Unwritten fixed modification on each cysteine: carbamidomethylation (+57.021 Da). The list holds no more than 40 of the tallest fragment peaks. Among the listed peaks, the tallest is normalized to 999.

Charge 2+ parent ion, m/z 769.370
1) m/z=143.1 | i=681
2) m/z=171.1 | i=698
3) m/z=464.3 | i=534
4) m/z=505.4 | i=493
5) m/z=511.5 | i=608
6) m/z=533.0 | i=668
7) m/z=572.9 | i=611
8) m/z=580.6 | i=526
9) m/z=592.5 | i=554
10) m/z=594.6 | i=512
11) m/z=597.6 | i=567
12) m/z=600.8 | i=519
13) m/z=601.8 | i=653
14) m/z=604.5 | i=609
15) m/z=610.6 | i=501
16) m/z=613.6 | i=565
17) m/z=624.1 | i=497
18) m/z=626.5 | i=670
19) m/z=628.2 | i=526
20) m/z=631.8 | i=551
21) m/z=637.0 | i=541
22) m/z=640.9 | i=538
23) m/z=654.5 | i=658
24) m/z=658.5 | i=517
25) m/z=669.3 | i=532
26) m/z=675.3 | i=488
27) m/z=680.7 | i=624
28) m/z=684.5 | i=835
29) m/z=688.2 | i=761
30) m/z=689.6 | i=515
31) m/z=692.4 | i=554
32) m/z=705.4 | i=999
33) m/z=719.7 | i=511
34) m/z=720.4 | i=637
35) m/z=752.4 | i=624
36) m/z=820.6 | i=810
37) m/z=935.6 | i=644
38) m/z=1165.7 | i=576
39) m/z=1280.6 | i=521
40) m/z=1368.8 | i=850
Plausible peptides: {"VASDTEDTDRITSK": 0.99}
Modified residues: none
Cleavages seen: 8 of 13
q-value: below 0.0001
Protein match: Arginine-glutamic acid dipeptide repeats protein (Rere, Q80TZ9)
Protein positions: 654-667
Precursor neutral mass: 1536.725 Da
Matched peaks: 143.1: a2, 171.1: b2, 533.0: y9(2+), 604.5: y5, 640.9: y11(2+), 684.5: y12(2+), 719.7: y6, 820.6: y7, 935.6: y8, 1165.7: y10, 1280.6: y11

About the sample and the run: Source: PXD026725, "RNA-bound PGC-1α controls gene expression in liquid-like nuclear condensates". The sample was obtained from Mus musculus. Protein digestion was performed with trypsin. MS2 resolution: low (0.5 m/z tolerance).